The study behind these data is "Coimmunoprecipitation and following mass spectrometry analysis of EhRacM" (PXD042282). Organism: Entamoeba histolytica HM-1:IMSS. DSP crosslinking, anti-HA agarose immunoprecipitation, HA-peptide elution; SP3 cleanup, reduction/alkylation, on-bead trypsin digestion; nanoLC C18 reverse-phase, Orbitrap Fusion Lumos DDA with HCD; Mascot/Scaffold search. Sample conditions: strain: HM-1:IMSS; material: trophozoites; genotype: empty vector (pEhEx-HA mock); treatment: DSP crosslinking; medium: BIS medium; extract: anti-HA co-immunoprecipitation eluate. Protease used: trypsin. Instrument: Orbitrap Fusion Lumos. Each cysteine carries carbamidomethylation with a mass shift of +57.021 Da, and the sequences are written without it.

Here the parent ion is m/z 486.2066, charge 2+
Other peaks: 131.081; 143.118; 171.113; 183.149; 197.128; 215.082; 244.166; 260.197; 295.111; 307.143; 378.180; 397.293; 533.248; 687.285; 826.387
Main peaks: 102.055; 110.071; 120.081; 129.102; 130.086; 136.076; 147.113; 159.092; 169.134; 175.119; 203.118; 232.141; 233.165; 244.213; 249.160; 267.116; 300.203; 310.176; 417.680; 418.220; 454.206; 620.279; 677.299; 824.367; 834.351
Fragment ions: 175.119 -> y1 | 232.141 -> y2 | 418.220 -> y3 | 533.248 -> y4 | 620.279 -> y5 | 677.299 -> y6 | 824.367 -> y7 | 295.111 -> b2 | 267.116 -> a2 | 454.206 -> p-CH4SO²⁺ | 120.081 -> imm F | 159.092 -> imm W
Candidate: M[Oxidation]FGSDWGR, confident, 99%
PTMs: oxidation on M1
Elemental formula: C42H58N12O13S
Calculated mass: 970.3967 Da
Explained intensity: 39%
Cleavages seen: 7 of 7
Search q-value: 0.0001
Protein's organism: Entamoeba histolytica
Measured neutral mass: 970.399 Da